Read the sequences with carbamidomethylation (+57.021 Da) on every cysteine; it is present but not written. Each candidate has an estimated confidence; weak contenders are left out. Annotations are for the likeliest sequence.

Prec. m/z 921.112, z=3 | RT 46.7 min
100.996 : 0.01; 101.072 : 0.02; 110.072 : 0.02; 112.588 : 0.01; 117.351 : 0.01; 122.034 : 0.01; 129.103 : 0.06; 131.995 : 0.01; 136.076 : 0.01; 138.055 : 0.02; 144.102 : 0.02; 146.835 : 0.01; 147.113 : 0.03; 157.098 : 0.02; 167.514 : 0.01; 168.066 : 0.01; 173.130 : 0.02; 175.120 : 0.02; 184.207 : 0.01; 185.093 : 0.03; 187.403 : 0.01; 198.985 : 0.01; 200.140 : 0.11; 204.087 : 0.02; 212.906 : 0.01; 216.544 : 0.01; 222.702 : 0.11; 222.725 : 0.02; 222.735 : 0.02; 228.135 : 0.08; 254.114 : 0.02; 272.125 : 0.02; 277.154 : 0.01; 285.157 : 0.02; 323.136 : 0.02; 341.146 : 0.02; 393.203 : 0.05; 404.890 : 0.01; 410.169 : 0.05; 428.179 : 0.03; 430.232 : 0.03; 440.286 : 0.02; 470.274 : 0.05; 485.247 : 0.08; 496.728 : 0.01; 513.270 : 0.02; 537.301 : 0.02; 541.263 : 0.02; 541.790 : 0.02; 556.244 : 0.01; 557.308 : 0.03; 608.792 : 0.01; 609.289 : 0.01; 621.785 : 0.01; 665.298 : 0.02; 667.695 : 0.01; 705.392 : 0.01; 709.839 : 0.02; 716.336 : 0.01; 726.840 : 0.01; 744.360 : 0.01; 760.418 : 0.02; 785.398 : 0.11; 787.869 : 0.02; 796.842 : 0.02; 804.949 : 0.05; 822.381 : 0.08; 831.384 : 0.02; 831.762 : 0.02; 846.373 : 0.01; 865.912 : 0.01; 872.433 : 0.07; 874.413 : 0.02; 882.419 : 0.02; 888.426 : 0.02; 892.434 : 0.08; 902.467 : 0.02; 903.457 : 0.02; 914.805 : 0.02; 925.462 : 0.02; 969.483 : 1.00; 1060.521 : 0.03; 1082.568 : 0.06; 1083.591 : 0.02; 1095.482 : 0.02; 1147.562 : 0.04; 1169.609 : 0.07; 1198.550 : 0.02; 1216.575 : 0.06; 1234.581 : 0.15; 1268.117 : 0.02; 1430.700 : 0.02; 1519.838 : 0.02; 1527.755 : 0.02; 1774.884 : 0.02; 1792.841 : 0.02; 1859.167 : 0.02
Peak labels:
969.483 → y9
1234.581 → b14
785.398 → y7
200.140 → a2
228.135 → b2
485.247 → y9++
892.434 → b10
872.433 → y8
1169.609 → y11
1216.575 → b14-H2O
1082.568 → y10
393.203 → y7++
470.274 → y4
1147.562 → b13
185.093 → internal SP
557.308 → y5
1060.521 → b12
254.114 → internal SSP-H2O
175.120 → y1
1527.755 → y15
888.426 → b20-NH3++
541.790 → y10++
831.384 → b19-H2O++
272.125 → internal SSP
787.869 → b18-H2O++
1430.700 → y14
157.098 → internal SP-CO
1792.841 → b20
110.072 → imm. H
874.413 → b10-H2O
285.157 → b3
709.839 → b16++
609.289 → b14-NH3++
744.360 → b17-H2O++
608.792 → b14-H2O++
Best hit: NLGPASGHGTPASSPSSSSLPSPMSPTPR
P(correct): 0.99
Modified residues: none; Molecular formula: C115H185N35O42S; Calculated monoisotopic mass: 2760.3137 Da; Matched intensity: 65%; Organism: Homo sapiens; Neutral mass: 2760.314 Da; Order not shown by the fragments: N1-L2, P4-T10, P11-A12, P23-M24, P26-P28

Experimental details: Material from Homo sapiens was analysed. Conditions of this sample: material: kidney tissue; method: LC-MS/MS, Q Exactive HF. The method of fragmentation was HCD.